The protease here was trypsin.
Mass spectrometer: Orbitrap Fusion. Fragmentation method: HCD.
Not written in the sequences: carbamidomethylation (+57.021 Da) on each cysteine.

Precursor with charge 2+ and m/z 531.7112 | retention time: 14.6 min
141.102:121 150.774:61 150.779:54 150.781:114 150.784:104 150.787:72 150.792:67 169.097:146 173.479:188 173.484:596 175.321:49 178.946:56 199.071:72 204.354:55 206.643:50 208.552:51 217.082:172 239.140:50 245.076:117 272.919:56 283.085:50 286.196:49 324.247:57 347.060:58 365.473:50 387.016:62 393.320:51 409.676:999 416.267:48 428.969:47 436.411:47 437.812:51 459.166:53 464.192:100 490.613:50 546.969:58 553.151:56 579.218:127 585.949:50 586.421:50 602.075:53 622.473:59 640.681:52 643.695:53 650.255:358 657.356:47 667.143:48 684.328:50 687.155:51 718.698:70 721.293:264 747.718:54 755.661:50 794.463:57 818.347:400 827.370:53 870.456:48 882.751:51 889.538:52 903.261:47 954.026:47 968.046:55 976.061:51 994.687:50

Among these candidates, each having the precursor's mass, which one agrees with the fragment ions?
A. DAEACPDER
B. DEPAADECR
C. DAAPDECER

The answer is DEPAADECR, option B.

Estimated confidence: 99%
Marked peaks:
a2 217.082
b2 245.076
y7(2+) 409.676
y3 464.192
y4 579.218
y5 650.255
y6 721.293
y7 818.347